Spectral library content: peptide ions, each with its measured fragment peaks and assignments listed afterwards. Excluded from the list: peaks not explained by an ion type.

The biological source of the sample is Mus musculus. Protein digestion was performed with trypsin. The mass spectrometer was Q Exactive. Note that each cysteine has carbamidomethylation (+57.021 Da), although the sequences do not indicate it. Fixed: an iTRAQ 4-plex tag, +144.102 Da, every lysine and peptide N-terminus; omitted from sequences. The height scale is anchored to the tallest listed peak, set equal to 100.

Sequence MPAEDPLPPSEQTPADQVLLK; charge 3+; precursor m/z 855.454
145.109 | 36 (cleaved tag)
169.097 | 14 (internal PA)
185.092 | 13 (internal PS)
276.150 | 32 (b1+)
284.124 | 22 (internal PAD)
291.215 | 87 (y1+)
298.140 | 14 (internal PAE)
404.299 | 52 (y2+)
411.187 | 21 (internal PPSE)
412.182 | 27 (internal PADQ)
413.166 | 47 (internal PAED)
442.193 | 13 (internal PSEQ)
444.238 | 25 (b3+)
510.220 | 20 (internal PAEDP)
511.253 | 20 (internal PADQV)
517.383 | 44 (y3+)
539.246 | 25 (internal PPSEQ)
573.281 | 22 (b4+)
616.451 | 14 (y4+)
623.304 | 11 (internal PAEDPL)
640.293 | 15 (internal PPSEQT)
688.309 | 100 (b5+)
744.509 | 13 (y5+)
785.362 | 24 (b6+)
833.959 | 12 (y14++)
870.450 | 11 (a7+)
898.447 | 30 (b7+)
1027.627 | 48 (y8+)
Reliability: confident, 99%

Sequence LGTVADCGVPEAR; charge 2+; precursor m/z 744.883
145.109 | 64 (cleaved tag)
158.092 | 13 (y1-NH3+)
175.119 | 55 (y1+)
227.102 | 18 (internal PE)
229.129 | 11 (y2-NH3+)
230.198 | 10 (a1+)
246.156 | 69 (y2+)
258.193 | 17 (b1+)
298.140 | 11 (internal PEA)
388.267 | 13 (a3+)
398.252 | 55 (b3-H2O+)
416.263 | 29 (b3+)
455.225 | 48 (y4-NH3+)
472.252 | 40 (y4+)
487.336 | 15 (a4+)
497.322 | 12 (b4-H2O+)
515.332 | 21 (b4+)
586.368 | 14 (b5+)
628.341 | 13 (y6+)
701.394 | 25 (b6+)
788.372 | 100 (y7+)
903.400 | 18 (y8+)
918.448 | 18 (b8+)
974.436 | 52 (y9+)
1073.506 | 26 (y10+)
1231.573 | 55 (y12+)
Reliability: confident, 99%

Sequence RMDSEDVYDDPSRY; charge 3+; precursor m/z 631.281
136.076 | 69 (imm. Y)
145.108 | 28 (cleaved tag)
274.142 | 11 (b3++)
382.179 | 13 (b5++)
439.693 | 92 (b6++)
522.267 | 100 (y4+)
547.279 | 13 (b3+)
637.294 | 12 (y5+)
752.320 | 21 (y6+)
763.355 | 12 (b5+)
878.380 | 73 (b6+)
915.383 | 12 (y7+)
977.448 | 9 (b7+)
Reliability: confident, 99%

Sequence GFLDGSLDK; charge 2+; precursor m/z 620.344
145.108 | 20 (cleaved tag)
174.135 | 8 (a1+)
202.130 | 25 (b1+)
229.118 | 8 (internal LD)
291.215 | 100 (y1+)
321.204 | 21 (a2+)
349.199 | 40 (b2+)
406.241 | 22 (y2+)
434.289 | 18 (a3+)
462.284 | 21 (b3+)
519.326 | 11 (y3+)
577.311 | 50 (b4+)
606.360 | 8 (y4+)
663.380 | 58 (y5+)
703.354 | 8 (b6-H2O+)
721.366 | 9 (b6+)
778.407 | 29 (y6+)
891.490 | 16 (y7+)
949.475 | 15 (b8+)
1038.559 | 8 (y8+)
Reliability: confident, 99%